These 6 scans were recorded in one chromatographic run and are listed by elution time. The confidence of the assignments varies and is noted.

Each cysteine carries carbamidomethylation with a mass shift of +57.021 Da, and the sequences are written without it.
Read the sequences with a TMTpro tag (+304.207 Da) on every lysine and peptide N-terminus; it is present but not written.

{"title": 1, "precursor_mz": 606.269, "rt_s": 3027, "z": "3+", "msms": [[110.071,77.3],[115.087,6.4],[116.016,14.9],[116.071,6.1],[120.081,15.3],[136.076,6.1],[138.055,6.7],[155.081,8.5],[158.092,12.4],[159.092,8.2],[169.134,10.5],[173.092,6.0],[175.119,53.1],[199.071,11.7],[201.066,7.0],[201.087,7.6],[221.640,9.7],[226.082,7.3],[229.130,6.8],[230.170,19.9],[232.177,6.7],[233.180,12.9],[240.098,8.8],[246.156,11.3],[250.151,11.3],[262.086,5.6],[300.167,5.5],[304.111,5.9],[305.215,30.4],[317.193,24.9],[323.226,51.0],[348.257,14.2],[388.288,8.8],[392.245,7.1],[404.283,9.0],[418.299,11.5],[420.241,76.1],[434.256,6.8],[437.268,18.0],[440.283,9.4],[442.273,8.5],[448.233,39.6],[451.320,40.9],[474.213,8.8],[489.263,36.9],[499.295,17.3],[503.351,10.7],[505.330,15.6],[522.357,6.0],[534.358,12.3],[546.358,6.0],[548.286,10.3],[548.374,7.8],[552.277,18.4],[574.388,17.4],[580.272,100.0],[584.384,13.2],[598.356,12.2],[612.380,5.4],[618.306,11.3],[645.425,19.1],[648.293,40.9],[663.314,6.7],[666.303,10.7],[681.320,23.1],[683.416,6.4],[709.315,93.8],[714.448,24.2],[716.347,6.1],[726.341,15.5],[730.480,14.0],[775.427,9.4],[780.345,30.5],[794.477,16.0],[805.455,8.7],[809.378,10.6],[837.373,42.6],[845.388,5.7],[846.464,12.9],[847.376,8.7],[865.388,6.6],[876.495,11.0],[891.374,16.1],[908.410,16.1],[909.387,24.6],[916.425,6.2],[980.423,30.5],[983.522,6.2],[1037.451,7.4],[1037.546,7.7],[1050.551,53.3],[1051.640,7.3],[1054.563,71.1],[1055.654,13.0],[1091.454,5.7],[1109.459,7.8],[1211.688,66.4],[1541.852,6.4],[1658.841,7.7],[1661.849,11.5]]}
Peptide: DCEQAENW[Dioxidation]MAAR
Est. probability: 0.90
Calculated mass: 1815.7841 Da | Bonds covered: 11 of 11 | Residues the ladder does not order: none
Annotation:
b2: 580.272
b3: 709.315
b1: 420.241
y1: 175.119
b4: 837.373
y4: 448.233
y8: 980.423
y6: 780.345
whole tag: 305.215
y3: 317.193
y7: 909.387
a3: 681.320
a2: 552.277
b5: 908.410
y1-NH3: 158.092
y2: 246.156
y5: 666.303
a4: 809.378
immonium W: 159.092
b6: 1037.451
a1: 392.245
y2-NH3: 229.130
y9-NH3: 1091.454
y3-NH3: 300.167

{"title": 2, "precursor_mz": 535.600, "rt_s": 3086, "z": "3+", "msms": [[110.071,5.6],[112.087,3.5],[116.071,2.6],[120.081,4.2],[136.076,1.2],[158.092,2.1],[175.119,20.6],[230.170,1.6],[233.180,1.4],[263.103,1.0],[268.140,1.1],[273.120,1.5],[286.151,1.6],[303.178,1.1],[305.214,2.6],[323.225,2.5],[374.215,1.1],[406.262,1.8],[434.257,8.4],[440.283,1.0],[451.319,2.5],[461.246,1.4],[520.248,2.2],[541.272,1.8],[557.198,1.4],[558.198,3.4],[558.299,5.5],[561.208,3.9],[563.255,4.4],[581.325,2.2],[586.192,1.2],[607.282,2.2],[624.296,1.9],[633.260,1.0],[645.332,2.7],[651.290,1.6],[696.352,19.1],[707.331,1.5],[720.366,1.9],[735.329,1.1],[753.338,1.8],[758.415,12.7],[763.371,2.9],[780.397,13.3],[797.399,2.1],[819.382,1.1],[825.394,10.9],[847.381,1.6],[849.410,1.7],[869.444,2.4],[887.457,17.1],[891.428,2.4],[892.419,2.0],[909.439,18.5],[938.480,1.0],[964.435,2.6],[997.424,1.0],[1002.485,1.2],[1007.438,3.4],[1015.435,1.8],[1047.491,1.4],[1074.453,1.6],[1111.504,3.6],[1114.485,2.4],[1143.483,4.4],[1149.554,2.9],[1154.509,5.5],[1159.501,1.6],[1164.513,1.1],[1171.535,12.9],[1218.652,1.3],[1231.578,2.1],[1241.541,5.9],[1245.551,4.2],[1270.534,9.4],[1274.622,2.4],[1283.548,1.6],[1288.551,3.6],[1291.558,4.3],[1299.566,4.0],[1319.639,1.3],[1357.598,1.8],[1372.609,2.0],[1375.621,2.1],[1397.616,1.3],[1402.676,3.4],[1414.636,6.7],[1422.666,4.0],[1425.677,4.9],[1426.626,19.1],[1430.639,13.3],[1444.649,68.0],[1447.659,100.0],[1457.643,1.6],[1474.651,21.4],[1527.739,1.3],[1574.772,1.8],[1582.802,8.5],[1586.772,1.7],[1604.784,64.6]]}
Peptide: EFDELSPSAQR + a sodium ion in place of a proton (+21.982 Da) (site open)
Est. probability: 0.90
Annotation:
precursor: 1604.784
y1: 175.119
b3: 696.352
y8: 909.439
y10: 1171.535
y7: 758.415
b1: 434.257
y10-NH3: 1154.509
y5: 558.299
immonium F: 120.081
immonium R-NH3: 112.087
y9-NH3: 1007.438
y6: 645.332
whole tag: 305.214
y8-H2O: 891.428
b2: 581.325
b8: 1231.578
y1-NH3: 158.092
y8-NH3: 892.419
a1: 406.262
y5-NH3: 541.272
y2-NH3: 286.151
b4: 847.381
y4: 461.246
b6: 1047.491
a4: 819.382
y2: 303.178
y3: 374.215

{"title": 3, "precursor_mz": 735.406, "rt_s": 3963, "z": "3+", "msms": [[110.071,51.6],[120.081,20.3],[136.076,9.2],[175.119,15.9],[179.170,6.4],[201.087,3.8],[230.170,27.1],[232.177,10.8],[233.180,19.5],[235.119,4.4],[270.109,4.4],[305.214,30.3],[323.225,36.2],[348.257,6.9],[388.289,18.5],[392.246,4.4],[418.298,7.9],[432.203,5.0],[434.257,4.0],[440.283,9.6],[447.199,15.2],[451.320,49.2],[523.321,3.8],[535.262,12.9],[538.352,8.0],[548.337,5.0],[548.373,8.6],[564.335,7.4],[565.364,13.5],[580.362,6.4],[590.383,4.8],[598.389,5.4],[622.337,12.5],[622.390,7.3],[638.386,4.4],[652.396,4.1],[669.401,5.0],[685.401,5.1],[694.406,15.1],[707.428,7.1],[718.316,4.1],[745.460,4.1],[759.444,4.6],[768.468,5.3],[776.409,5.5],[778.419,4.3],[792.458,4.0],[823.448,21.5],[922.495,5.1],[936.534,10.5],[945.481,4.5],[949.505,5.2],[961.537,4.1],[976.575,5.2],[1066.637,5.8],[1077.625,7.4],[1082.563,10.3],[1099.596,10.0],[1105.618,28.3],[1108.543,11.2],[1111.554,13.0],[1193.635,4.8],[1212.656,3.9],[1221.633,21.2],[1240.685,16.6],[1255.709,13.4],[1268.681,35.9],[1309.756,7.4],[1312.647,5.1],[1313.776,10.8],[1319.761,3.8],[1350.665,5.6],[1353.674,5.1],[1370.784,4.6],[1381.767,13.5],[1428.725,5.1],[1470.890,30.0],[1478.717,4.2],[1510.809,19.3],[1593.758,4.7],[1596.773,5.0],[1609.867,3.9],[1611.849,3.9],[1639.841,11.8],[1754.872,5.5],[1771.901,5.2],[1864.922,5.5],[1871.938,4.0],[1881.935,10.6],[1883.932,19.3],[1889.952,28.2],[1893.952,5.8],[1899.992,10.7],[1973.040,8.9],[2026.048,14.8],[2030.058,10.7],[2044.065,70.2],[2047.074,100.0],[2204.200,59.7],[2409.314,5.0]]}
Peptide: FLEEEAEKM[Oxidation]K, carrying a sodium ion in place of a proton (+21.982 Da) at an undetermined site
Est. probability: 0.30
Annotation:
precursor: 2204.200
y1: 451.320
whole tag: 305.214
b4: 823.448
immonium F: 120.081
y7: 1510.809
b3: 694.406
y6: 1381.767
b2: 565.364
y8: 1639.841
y4^2: 580.362

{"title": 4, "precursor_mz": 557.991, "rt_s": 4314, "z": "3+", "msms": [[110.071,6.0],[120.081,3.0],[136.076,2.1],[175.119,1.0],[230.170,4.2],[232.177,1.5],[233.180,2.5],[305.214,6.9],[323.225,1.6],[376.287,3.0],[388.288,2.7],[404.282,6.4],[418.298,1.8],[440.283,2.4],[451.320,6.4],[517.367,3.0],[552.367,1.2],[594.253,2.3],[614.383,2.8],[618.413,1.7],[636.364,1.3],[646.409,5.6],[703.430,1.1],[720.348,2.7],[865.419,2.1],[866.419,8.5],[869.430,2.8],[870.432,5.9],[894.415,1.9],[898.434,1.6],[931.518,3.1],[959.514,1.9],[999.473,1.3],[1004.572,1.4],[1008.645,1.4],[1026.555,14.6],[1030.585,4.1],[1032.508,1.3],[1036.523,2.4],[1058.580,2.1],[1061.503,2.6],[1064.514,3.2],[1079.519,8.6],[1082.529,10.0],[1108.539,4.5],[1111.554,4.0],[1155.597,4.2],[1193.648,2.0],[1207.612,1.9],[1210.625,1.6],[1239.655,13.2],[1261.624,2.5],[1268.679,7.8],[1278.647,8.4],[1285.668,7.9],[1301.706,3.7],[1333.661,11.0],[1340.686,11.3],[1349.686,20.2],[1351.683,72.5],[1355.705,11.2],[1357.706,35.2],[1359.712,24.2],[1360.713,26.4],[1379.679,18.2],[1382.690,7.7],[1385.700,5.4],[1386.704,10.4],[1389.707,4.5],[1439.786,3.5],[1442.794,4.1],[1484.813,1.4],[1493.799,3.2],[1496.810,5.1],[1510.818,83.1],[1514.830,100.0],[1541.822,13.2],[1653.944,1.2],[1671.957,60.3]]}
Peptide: no confident match

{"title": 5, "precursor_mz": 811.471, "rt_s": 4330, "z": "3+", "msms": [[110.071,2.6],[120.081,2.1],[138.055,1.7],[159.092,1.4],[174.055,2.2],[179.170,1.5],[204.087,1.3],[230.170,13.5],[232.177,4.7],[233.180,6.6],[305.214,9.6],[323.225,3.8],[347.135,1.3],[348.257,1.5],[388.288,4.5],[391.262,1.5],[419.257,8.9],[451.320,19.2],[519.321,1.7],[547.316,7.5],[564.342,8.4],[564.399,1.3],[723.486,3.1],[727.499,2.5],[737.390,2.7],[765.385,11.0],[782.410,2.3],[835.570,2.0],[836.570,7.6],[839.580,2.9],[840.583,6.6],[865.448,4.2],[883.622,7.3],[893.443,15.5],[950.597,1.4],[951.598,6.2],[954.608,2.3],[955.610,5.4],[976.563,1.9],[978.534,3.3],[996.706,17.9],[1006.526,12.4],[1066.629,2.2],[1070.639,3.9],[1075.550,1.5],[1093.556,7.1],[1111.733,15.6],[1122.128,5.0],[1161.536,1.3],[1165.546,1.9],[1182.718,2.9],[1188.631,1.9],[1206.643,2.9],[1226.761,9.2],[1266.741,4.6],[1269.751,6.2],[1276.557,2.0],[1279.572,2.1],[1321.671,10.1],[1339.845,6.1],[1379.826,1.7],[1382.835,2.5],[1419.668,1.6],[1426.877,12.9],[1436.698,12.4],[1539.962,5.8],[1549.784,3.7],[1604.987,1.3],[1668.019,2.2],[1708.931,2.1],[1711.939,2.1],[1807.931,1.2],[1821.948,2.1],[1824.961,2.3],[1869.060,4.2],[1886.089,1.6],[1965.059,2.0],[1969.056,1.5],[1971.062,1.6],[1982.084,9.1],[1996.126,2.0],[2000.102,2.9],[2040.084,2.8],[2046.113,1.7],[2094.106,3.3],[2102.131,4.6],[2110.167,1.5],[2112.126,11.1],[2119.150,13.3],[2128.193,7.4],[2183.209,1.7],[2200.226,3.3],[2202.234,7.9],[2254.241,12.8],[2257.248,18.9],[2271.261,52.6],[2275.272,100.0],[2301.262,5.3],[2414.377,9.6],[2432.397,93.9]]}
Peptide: NQW[Dioxidation]QLSLDDLKK
Est. probability: 0.90
Calculated mass: 2431.3893 Da | Bonds covered: 11 of 11 | Residues the ladder does not order: none
Annotation:
precursor: 2432.397
y1: 451.320
y3: 996.706
y4: 1111.733
b4: 893.443
y7: 1426.877
b5: 1006.526
b9: 1436.698
b3: 765.385
b8: 1321.671
whole tag: 305.214
y5: 1226.761
b11: 1982.084
b1: 419.257
b2: 547.316
y2: 883.622
b6: 1093.556
y6: 1339.845
y8: 1539.962
a4: 865.448
y10-NH3: 1869.060
b10: 1549.784
a5: 978.534
b7: 1206.643
a3: 737.390
y9: 1668.019
b11-NH3: 1965.059
y11-H2O: 1996.126
b7-H2O: 1188.631
a2: 519.321
y10: 1886.089
b9-NH3: 1419.668
a1: 391.262
b6-H2O: 1075.550
immonium W: 159.092

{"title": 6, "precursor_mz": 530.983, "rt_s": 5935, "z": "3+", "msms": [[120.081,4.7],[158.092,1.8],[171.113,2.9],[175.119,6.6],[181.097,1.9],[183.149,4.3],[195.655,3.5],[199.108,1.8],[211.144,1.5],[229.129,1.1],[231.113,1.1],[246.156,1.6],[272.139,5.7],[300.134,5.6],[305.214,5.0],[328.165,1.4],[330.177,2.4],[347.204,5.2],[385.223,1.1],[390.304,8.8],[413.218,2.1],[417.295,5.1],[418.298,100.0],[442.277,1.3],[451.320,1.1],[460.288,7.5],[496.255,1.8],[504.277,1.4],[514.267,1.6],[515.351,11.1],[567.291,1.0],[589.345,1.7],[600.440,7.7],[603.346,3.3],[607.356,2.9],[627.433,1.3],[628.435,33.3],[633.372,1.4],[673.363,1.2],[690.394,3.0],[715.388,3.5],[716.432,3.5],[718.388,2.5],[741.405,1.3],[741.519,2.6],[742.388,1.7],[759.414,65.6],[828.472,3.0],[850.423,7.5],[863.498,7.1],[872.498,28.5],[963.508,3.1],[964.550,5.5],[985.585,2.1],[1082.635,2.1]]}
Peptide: IPILCT[Dehydrated]FLTAR
Est. probability: 0.90
Calculated mass: 1589.9288 Da | Bonds covered: 10 of 10 | Residues the ladder does not order: none
Annotation:
b1: 418.298
b3: 628.435
b2: 515.351
a1: 390.304
a3: 600.440
y4: 460.288
y7: 850.423
y1: 175.119
y3: 347.204
whole tag: 305.214
immonium F: 120.081
internal PI-CO: 183.149
y8: 963.508
y6: 690.394
y5: 607.356
b4: 741.519
y3-NH3: 330.177
y1-NH3: 158.092
y5-H2O: 589.345
y2: 246.156
internal PI: 211.144
y4-H2O: 442.277
y6-NH3: 673.363
internal T[Dehydrated]F: 231.113
y2-NH3: 229.129

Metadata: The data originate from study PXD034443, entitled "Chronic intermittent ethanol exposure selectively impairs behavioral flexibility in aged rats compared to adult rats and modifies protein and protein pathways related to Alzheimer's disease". The sample under study is from Rattus norvegicus. The sample: material: hippocampus; time: aged (70 weeks old at start); tmt mix: ethanol gavage and water gavage rats; fraction: 11. The proteins were cleaved with trypsin. Which instrument? Q Exactive HF.